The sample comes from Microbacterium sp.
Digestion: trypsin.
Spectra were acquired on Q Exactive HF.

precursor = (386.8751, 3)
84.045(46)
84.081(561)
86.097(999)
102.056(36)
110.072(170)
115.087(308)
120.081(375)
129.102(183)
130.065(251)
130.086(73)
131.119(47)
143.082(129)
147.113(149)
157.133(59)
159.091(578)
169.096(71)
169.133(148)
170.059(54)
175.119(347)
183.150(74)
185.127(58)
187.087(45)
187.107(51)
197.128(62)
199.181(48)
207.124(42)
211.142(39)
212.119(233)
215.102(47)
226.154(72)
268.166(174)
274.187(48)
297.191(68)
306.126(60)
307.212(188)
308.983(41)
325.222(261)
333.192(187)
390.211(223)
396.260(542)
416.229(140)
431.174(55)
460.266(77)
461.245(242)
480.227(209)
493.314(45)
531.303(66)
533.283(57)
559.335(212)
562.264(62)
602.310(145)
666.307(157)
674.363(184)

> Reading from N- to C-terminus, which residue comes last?
K, that is, lysine.

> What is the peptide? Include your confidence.
KPVAPWM[Oxidation]WK (0.99)

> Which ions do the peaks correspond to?
84.081 -> immonium K-NH3, 129.102 -> y1-H2O, 130.086 -> y1-NH3, 147.113 -> y1, 159.091 -> immonium W, 226.154 -> b2, 268.166 -> internal PVA, 307.212 -> b3-H2O, 325.222 -> b3, 333.192 -> y2, 396.260 -> b4, 416.229 -> y3-CH4SO, 431.174 -> internal PWM[Oxidation], 480.227 -> y3, 493.314 -> b5, 602.310 -> y4-CH4SO, 666.307 -> y4

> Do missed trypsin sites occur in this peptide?
Missed cleavages: none.